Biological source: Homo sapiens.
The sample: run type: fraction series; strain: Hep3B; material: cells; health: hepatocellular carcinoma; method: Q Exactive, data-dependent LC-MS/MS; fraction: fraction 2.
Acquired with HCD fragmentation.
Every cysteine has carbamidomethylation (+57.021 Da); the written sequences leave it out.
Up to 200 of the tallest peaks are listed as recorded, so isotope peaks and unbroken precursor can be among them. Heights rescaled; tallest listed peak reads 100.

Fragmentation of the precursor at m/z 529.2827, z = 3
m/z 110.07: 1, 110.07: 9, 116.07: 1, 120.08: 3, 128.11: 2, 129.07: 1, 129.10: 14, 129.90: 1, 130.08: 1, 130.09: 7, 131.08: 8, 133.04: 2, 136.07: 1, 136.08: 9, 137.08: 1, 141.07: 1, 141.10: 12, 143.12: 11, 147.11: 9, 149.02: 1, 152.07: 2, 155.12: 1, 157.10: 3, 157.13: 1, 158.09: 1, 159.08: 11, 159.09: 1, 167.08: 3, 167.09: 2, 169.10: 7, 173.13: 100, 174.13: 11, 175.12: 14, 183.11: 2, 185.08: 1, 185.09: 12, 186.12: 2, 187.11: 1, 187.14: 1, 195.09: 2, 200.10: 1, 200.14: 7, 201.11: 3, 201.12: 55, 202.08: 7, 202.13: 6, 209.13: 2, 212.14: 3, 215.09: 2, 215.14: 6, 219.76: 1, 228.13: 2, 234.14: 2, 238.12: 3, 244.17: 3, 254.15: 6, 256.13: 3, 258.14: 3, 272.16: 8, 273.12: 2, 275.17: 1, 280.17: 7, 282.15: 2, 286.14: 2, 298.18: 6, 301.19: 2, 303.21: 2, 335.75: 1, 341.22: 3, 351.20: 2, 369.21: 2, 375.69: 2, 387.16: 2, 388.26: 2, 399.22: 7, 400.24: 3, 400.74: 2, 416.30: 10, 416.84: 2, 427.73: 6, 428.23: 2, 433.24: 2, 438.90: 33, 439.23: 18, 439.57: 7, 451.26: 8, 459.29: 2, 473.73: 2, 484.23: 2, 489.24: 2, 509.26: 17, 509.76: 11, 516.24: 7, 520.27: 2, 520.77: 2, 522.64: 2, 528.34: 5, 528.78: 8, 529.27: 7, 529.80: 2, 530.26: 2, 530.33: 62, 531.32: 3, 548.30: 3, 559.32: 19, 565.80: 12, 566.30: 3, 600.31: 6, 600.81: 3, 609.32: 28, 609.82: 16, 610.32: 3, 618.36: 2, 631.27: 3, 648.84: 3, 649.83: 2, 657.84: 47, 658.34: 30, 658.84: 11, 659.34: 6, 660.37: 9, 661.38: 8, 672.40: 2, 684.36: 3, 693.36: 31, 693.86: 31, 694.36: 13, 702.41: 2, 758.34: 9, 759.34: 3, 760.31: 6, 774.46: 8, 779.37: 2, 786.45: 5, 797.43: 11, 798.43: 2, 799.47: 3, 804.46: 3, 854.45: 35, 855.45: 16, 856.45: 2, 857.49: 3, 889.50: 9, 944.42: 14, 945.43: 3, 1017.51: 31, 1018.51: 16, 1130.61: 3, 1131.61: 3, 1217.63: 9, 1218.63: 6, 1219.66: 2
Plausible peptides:
1) SIAPSIYGHEDIKR (prob. 0.99)
Calculated monoisotopic mass: 1584.8260 Da | Intensity explained: 68% | Protein: DNA replication licensing factor MCM2 (MCM2, P49736) | Organism: Homo sapiens | Residues the ladder does not order: S1-I2
Ion assignments: 175.12 y1, 303.21 y2, 416.30 y3, 531.32 y4, 660.37 y5, 797.43 y6, 399.22 y6 2+, 854.45 y7, 427.73 y7 2+, 1017.51 y8, 509.26 y8 2+, 565.80 y9 2+, 1217.63 y10, 609.32 y10 2+, 657.84 y11 2+, 438.90 y11 3+, 693.36 y12 2+, 201.12 b2, 272.16 b3, 369.21 b4, 158.09 y1-NH3, 200.14 y3-NH3 2+, 600.31 y10-H2O 2+, 648.84 y11-H2O 2+, 684.36 y12-H2O 2+, 183.11 b2-H2O, 254.15 b3-H2O, 351.20 b4-H2O, 173.13 a2, 244.17 a3, 341.22 a4, 141.10 internal-AP-CO, 157.10 internal-PS-CO, 167.08 internal-PS-H2O, 167.09 internal-GH-CO, 169.10 internal-AP, 185.09 internal-PS, 195.09 internal-GH, 238.12 internal-APS-H2O, 256.13 internal-APS, 280.17 internal-PSI-H2O, 298.18 internal-PSI, 110.07 immonium H, 136.08 immonium Y, 137.08 immonium Y M+1, 174.13 a2 M+1, 202.13 b2 M+1, 428.23 y7 2+ M+1, 439.23 y11 3+ M+1, 439.57 y11 3+ M+2, 509.76 y8 2+ M+1, 600.81 y10-H2O 2+ M+1, 609.82 y10 2+ M+1, 610.32 y10 2+ M+2, 658.34 y11 2+ M+1, 658.84 y11 2+ M+2, 659.34 y11 2+ M+3, 693.86 y12 2+ M+1, 694.36 y12 2+ M+2, 798.43 y6 M+1, 855.45 y7 M+1, 856.45 y7 M+2, 1018.51 y8 M+1, 1218.63 y10 M+1